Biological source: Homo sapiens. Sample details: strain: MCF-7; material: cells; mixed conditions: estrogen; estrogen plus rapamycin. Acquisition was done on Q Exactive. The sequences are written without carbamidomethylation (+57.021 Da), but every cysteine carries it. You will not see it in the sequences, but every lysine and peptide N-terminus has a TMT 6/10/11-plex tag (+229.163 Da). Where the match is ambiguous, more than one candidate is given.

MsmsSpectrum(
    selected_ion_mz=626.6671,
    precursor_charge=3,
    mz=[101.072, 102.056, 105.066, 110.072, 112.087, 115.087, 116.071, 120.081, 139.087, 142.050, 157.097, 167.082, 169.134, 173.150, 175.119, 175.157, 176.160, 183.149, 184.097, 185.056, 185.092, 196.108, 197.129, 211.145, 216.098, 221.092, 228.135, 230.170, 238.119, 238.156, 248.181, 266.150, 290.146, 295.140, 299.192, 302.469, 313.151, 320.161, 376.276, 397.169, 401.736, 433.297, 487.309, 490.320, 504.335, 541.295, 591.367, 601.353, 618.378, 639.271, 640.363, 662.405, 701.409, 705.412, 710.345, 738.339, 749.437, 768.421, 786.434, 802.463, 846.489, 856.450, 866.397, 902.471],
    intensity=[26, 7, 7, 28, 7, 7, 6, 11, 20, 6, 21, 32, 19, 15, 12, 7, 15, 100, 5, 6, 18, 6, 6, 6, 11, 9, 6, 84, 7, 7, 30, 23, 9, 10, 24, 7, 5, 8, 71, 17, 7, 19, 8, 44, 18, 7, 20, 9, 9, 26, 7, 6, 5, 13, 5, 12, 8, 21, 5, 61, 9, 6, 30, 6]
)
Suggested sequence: S(+79.97)QGGVQPIPSQGGK (prob. 99%)
Modifications: phosphorylation on S1 | Chemical formula: C72[13C]8H135N20[15N]2O27P | Monoisotopic mass: 1876.9814 Da | Mass error: -1.0 ppm | Organism: Homo sapiens | Precursor neutral mass: 1876.979 Da | Order taken from the database: Q2-G4, P7-I8
Annotation: 101.072 is immonium Q, 230.170 is whole tag, 295.140 is int PSQ-18, 313.151 is int PSQ, 376.276 is y1, 397.169 is b1, 401.736 is y6^2, 433.297 is y2, 490.320 is y3, 541.295 is b4-98, 601.353 is y4-17, 618.378 is y4, 639.271 is b4, 640.363 is b5-98, 705.412 is y5, 710.345 is a5, 738.339 is b5, 768.421 is b6-98, 802.463 is y6, 866.397 is b6